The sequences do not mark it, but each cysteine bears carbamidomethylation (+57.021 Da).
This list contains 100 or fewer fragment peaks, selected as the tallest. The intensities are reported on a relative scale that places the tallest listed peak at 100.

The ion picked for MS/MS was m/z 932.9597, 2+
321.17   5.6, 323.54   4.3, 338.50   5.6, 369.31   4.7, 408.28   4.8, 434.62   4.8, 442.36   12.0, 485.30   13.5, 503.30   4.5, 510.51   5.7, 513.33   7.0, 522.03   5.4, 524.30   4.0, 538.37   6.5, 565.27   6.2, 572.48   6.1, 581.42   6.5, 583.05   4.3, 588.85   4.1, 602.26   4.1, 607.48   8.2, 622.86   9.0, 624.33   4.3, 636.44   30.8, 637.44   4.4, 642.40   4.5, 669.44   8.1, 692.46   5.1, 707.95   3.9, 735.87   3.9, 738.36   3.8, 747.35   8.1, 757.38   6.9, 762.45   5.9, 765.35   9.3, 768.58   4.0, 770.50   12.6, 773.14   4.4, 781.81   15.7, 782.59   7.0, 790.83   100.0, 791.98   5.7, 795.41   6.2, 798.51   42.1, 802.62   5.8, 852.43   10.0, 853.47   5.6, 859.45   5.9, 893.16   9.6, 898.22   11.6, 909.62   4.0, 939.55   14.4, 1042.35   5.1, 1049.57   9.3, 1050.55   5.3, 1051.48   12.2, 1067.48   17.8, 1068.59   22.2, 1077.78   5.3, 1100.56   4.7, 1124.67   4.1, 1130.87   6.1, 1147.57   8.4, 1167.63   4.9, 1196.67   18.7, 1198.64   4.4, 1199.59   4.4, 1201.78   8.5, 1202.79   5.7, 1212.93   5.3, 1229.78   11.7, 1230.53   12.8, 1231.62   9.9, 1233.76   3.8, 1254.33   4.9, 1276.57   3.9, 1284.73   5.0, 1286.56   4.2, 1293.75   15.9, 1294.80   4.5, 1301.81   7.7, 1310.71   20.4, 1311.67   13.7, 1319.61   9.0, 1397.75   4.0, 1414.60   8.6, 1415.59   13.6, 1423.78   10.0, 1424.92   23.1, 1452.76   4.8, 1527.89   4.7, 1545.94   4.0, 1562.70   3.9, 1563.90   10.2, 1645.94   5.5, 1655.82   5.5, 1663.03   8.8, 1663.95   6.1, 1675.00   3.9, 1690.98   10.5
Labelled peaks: 565.27 [y4] | 636.44 [y5] | 765.35 [y6] | 852.43 [y7] | 939.55 [y8] | 1067.48 [y9] | 1196.67 [y10] | 1310.71 [y11] | 1423.78 [y12] | 790.83 [y13++] | 442.36 [b4] | 669.44 [b6] | 798.51 [b7] | 1100.56 [b10] | 1229.78 [b11] | 1414.60 [b13] | 1527.89 [b14] | 1690.98 [b15] | 321.17 [y2-NH3] | 1049.57 [y9-H2O] | 1293.75 [y11-NH3] | 538.37 [b5-NH3] | 909.62 [b8-NH3] | 1397.75 [b13-NH3] | 770.50 [a7] | 637.44 [y5 13C] | 853.47 [y7 13C] | 1294.80 [y11-NH3 13C] | 1311.67 [y11 13C]
Sequence: AVDRLNEQSSEANLYR 99%
Modified residues: none
Error: -1.4 ppm
Matched intensity: 47%
Backbone bonds with an ion: 13 of 15
Order not fixed by the main ion series: A1-D3

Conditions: The analysed material came from Sus scrofa domesticus. Experimental condition: strain: Pietrain; material: ejaculated spermatozoa; health: mature fertile; fraction: gel band 18; extract: SDS extraction, SDS-PAGE in-gel tryptic digest. Protease: trypsin. The mass spectrometer used was LTQ Orbitrap Velos, with CID as the fragmentation method. Low-resolution MS/MS; allow 0.5 m/z on fragment masses.